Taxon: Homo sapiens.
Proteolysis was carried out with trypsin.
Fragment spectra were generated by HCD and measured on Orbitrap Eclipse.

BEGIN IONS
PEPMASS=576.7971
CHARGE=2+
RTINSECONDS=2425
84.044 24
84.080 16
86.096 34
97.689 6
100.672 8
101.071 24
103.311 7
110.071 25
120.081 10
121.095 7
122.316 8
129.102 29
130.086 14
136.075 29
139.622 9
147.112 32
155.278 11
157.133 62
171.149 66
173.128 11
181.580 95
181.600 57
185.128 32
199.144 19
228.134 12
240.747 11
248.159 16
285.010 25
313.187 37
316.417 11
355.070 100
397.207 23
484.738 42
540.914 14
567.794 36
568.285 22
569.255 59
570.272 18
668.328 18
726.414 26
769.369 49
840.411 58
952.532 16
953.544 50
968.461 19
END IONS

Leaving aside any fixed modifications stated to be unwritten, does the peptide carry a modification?
Yes. Reportable: deamidation on N8.

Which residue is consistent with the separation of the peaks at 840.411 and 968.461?
Delta = 128.050; match: glutamine (Q) (residue mass 128.059).

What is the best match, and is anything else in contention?
ALQATVGN[Deamidated]SYK, 0.98

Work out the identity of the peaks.
157.13  a(2)
569.26  y(5)
840.41  y(8)
769.37  y(7)
484.74  y(9)++
313.19  b(3)
567.79  prec-H2O++
86.10  L/I immonium
147.11  y(1)
185.13  b(2)
136.08  Y immonium
129.10  y(1)-H2O
101.07  Q immonium
84.04  Q-NH3 immonium
397.21  y(3)
568.29  prec-NH3++
968.46  y(9)
668.33  y(6)
84.08  K-NH3 immonium
130.09  y(1)-NH3

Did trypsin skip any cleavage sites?
Missed cleavages: none.

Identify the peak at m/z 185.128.
The peak at m/z 185.128 is assigned to b(2), which represents the first 2 residues (AL), charge 1+.

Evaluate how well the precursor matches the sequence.
Error in ppm: -2.3 (calculated m/z 576.7984).

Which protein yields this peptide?
Lysosome-associated membrane glycoprotein 1 (LAMP1, P11279), residues 327 to 337.